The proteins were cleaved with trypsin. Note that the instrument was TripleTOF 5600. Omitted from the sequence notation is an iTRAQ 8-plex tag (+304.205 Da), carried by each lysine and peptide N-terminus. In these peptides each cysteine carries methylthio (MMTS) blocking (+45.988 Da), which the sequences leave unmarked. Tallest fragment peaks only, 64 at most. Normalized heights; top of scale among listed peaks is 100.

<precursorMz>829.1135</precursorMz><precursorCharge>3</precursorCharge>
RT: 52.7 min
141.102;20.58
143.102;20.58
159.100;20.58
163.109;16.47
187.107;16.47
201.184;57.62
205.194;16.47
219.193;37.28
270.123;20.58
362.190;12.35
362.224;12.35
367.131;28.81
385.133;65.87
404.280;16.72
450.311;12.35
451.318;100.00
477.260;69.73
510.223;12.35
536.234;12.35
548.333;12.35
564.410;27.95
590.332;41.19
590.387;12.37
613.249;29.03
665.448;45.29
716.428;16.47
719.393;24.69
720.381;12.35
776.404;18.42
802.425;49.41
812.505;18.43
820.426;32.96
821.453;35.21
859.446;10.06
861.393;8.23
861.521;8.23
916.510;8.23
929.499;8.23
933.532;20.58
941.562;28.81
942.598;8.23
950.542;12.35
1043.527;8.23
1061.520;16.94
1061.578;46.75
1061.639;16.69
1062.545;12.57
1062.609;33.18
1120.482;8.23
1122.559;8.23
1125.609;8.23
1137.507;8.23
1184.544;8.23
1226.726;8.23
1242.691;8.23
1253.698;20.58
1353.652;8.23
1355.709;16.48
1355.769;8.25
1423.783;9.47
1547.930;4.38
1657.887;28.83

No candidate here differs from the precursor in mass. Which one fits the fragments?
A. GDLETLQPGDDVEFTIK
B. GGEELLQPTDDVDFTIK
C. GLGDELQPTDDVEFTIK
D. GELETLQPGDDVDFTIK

A (GDLETLQPGDDVEFTIK).

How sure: confident
Marked peaks:
385.13,internal-PGDD
451.32,y1
477.26,b2
564.41,y2
613.25,internal-PGDDVE
665.45,y3
719.39,b4
802.43,b5-H2O
812.51,y4
820.43,b5
933.53,b6
941.56,y5
1061.58,b7
1062.55,y16^2